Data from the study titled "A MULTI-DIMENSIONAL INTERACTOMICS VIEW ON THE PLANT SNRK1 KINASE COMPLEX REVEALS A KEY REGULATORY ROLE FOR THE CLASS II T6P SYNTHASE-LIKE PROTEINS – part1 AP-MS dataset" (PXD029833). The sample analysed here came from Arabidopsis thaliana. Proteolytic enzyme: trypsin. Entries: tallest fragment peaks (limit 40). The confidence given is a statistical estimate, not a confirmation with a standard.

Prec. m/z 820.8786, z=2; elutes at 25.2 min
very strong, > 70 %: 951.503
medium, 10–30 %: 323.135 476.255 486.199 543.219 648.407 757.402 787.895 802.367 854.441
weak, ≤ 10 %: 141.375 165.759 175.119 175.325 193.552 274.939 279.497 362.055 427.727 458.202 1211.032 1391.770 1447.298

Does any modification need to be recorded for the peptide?
Yes. Modification list: cyclisation to pyroglutamate on the N-terminus and oxidation on M6.

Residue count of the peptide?
15 residues in total.

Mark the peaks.
y1 at 175.12, y7 at 757.40, y8 at 854.44, y8++ at 427.73, y9 at 951.50, y9++ at 476.26, b3 at 323.14, b4 at 486.20, b5 at 543.22, a4 at 458.20

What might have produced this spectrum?
[Gln->pyro-Glu]-QPNYGM[Oxidation]PPPGSQVNR (prob. 0.99)

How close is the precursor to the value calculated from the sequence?
Calculation gives m/z 820.8779, hence an error of +0.8 ppm.